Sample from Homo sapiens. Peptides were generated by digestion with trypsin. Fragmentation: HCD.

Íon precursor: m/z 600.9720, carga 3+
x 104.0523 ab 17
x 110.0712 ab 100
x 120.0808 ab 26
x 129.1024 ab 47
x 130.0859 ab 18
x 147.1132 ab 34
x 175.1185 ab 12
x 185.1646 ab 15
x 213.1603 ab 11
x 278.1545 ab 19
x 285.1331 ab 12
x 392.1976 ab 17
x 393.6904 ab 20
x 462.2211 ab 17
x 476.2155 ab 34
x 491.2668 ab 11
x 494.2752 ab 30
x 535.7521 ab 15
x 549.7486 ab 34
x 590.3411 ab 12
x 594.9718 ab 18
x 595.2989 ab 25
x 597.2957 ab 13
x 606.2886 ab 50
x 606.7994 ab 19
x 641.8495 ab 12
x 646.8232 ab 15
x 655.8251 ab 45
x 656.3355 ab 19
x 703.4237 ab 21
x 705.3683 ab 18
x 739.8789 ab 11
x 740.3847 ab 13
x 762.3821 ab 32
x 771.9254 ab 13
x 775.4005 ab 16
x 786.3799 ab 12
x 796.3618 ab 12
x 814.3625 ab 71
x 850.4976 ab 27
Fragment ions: y1 +K at 147.1132; y2 +M at 278.1545; y3 +N at 392.1976; y4 +V at 491.2668; y5 +V at 590.3411; y6 +L at 703.4237; y7 +F at 850.4976; y8++ +H at 494.2752; b5 at 814.3625; b6++ +H at 476.2155; b7++ +F at 549.7486; b8++ +L at 606.2886; b9++ +V at 655.8251; b10++ +V at 705.3683; b11++ +N at 762.3821; y1-H2O at 129.1024; y1-NH3 at 130.0859; b5-H2O at 796.3618; b8-H2O++ at 597.2957; b9-H2O++ at 646.8232; p-H2O+++ at 594.9718; p-NH3+++ at 595.2989; int. LV-CO at 185.1646; int. LV at 213.1603; int. HF at 285.1331; imm M at 104.0523; imm H at 110.0712; imm F at 120.0808
Peptide: (ac)-YREWHHFLVVNMK
Match confidence: 0.99
Close rivals: nothing close
Modified residues: acetylation on the N-terminus
Formula: C85H121N23O19S
Monoisotopic mass: 1799.8930 Da
Precursor mass error: +0.7 ppm
Intensity explained: 81%
Source protein: Phosphatidylethanolamine-binding protein 1 (PEBP1, P30086)
Residues: 81-93
Species: Homo sapiens
Precursor neutral mass: 1799.894 Da
Order not fixed by the main ion series: Y1-H5